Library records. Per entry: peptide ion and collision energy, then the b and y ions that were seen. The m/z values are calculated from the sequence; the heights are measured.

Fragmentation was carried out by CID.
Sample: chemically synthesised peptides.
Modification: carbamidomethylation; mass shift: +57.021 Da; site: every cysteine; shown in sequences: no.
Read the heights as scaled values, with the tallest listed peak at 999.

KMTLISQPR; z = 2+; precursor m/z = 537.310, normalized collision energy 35
175.119: 11 (y1); 244.135: 5 (y4^2+); 260.143: 136 (b2); 272.172: 89 (y2); 337.699: 1 (b6^2+)
357.219: 5 (y6^2+); 361.190: 40 (b3); 400.230: 74 (y3); 407.743: 12 (y7^2+); 450.255: 13 (b8^2+)
473.263: 25 (y8^2+); 474.274: 80 (b4); 487.262: 505 (y4); 587.359: 150 (b5); 600.346: 411 (y5)
674.391: 41 (b6); 713.430: 268 (y6); 802.449: 67 (b7); 814.478: 999 (y7); 899.502: 38 (b8)
945.519: 727 (y8)

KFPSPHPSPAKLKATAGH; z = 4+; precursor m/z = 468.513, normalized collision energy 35
142.571: 1 (y3^2+); 156.077: 43 (y1); 187.115: 1 (b3^2+); 195.443: 3 (y6^3+); 213.098: 15 (y2)
228.614: 3 (y5^2+); 232.127: 11 (b6^3+); 233.138: 3 (y7^3+); 264.478: 3 (b7^3+); 275.836: 49 (y8^3+)
276.171: 49 (b2); 279.158: 1 (b5^2+); 284.135: 13 (y3); 292.661: 13 (y6^2+); 293.489: 1 (b8^3+)
299.515: 1 (y9^3+); 331.866: 13 (y10^3+); 347.687: 135 (b6^2+); 349.203: 40 (y7^2+); 360.877: 1 (y11^3+)
373.223: 3 (b3); 385.183: 20 (y4); 392.217: 6 (b11^3+); 393.228: 327 (y12^3+); 396.214: 6 (b7^2+)
413.251: 8 (y8^2+); 429.912: 9 (b12^3+); 438.914: 35 (y13^3+); 439.730: 36 (b8^2+); 448.769: 12 (y9^2+)
456.220: 90 (y5); 460.255: 132 (b4); 471.265: 31 (y14^3+); 488.256: 12 (b9^2+); 496.289: 11 (b14^3+)
497.296: 127 (y10^2+); 500.276: 39 (y15^3+); 523.775: 24 (b10^2+); 529.972: 8 (b15^3+); 532.627: 999 (y16^3+)
540.812: 36 (y11^2+); 553.651: 12 (b16^3+); 557.308: 32 (b5); 572.658: 69 (b17^3+); 584.315: 31 (y6)
587.822: 20 (b11^2+); 589.338: 516 (y12^2+); 644.364: 34 (b12^2+); 657.867: 17 (y13^2+); 694.367: 71 (b6)
697.399: 25 (y7); 706.394: 67 (y14^2+); 708.411: 5 (b13^2+); 743.930: 2 (b14^2+); 749.910: 19 (y15^2+)
791.420: 1 (b7); 794.454: 24 (b15^2+); 825.494: 1 (y8); 829.972: 1 (b16^2+); 858.483: 1 (b17^2+)
878.452: 3 (b8); 896.531: 3 (y9); 975.505: 1 (b9); 993.584: 5 (y10); 1046.542: 3 (b10)
1177.669: 3 (y12)

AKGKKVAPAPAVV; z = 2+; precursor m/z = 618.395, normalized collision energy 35
200.139: 16 (b2); 217.155: 12 (y2); 257.161: 2 (b3); 288.192: 1 (y3); 306.713: 1 (b6^2+)
342.232: 1 (b7^2+); 385.245: 120 (y4); 385.256: 120 (b4); 390.758: 9 (b8^2+); 426.271: 33 (y9^2+)
426.277: 33 (b9^2+); 456.282: 5 (y5); 474.803: 26 (b10^2+); 490.319: 1 (y10^2+); 510.322: 206 (b11^2+)
513.351: 12 (b5); 518.829: 24 (y11^2+); 553.334: 69 (y6); 559.856: 999 (b12^2+); 582.877: 11 (y12^2+)
612.419: 25 (b6); 624.372: 9 (y7); 683.456: 105 (b7); 723.440: 6 (y8); 780.509: 14 (b8)
851.535: 250 (y9); 851.546: 250 (b9); 948.599: 4 (b10); 979.630: 7 (y10); 1019.636: 22 (b11)
1036.651: 70 (y11); 1118.704: 2 (b12); 1164.746: 1 (y12)